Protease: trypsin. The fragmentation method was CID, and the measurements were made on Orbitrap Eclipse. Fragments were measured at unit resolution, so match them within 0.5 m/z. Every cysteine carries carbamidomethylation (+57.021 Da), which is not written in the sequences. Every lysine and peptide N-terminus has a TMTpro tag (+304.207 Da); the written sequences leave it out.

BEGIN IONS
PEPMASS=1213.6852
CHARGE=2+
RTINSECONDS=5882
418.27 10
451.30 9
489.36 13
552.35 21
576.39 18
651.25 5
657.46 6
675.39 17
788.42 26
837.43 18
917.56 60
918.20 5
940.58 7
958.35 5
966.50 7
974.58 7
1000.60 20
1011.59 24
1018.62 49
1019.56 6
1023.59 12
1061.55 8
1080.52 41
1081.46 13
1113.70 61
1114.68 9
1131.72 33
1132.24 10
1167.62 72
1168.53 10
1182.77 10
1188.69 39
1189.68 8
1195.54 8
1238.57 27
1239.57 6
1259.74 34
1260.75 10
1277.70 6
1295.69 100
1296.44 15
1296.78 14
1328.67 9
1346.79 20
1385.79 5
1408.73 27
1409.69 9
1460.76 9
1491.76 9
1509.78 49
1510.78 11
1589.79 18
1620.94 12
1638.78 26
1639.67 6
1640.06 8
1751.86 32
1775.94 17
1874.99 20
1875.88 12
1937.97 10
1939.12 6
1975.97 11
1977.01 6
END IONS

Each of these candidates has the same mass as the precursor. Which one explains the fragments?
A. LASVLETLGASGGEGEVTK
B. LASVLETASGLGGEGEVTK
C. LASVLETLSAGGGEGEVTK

Select A (LASVLETLGASGGEGEVTK). Counting the matched b and y ions gives 31 for A, 25 for B and 27 for C.

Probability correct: 0.99
Assignments: 1295.69 is y11; 1167.62 is y9; 1113.70 is b8-H2O; 917.56 is b6; 1018.62 is b7; 1509.78 is y13; 1080.52 is y8; 1188.69 is b9; 1259.74 is b10; 1131.72 is b8; 1751.86 is y15; 1238.57 is y10; 1408.73 is y12; 1638.78 is y14; 788.42 is b5; 552.35 is y2; 1346.79 is b11; 1874.99 is b17; 1000.60 is b7-H2O; 1589.79 is b14; 837.43 is y5; 576.39 is b3; 1775.94 is b16; 675.39 is b4; 489.36 is b2; 1081.46 is y8 isotope; 1023.59 is y7; 1875.88 is b17 isotope; 1975.97 is b18; 1510.78 is y13 isotope; 1168.53 is y9 isotope; 1260.75 is b10 isotope; 418.27 is b1; 1937.97 is y17; 1409.69 is y12 isotope; 1460.76 is b13; 1114.68 is b8-H2O isotope; 1491.76 is y13-H2O; 1328.67 is b11-H2O; 451.30 is y1; 1189.68 is b9 isotope; 966.50 is y6; 1939.12 is y17 isotope; 1239.57 is y10 isotope; 657.46 is b4-H2O; 1019.56 is b7 isotope; 1977.01 is b18 isotope; 1639.67 is y14 isotope; 1277.70 is y11-H2O; 1385.79 is b12-H2O; 651.25 is y3